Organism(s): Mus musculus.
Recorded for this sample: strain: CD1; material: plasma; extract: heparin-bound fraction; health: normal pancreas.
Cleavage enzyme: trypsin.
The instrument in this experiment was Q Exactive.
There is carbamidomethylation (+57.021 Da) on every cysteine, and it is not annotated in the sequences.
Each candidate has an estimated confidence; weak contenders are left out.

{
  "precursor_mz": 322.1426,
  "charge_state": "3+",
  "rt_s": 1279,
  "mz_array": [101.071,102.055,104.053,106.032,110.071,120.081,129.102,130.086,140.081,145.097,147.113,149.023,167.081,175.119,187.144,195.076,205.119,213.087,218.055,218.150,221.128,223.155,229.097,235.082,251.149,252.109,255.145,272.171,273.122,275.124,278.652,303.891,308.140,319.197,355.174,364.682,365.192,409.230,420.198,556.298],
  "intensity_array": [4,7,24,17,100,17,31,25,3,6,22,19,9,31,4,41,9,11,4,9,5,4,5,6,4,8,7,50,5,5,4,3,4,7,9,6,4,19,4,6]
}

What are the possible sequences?
* M[+15.9949]CTFHPR	fairly confident

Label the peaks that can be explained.
175.12 y1+, 272.17 y2+, 409.23 y3+, 205.12 y3++, 556.30 y4+, 278.65 y4++, 255.15 y2-NH3+, 104.05 immonium M, 110.07 immonium H, 120.08 immonium F

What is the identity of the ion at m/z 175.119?
The ion y1+ gives the peak at m/z 175.119; it corresponds to the last residue (R), charge 1+.

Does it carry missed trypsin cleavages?
Missed cleavages: none.

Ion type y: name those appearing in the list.
y1, y2, y3 and y4.

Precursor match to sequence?
The calculated value is m/z 322.1424, and the resulting error is +0.5 ppm.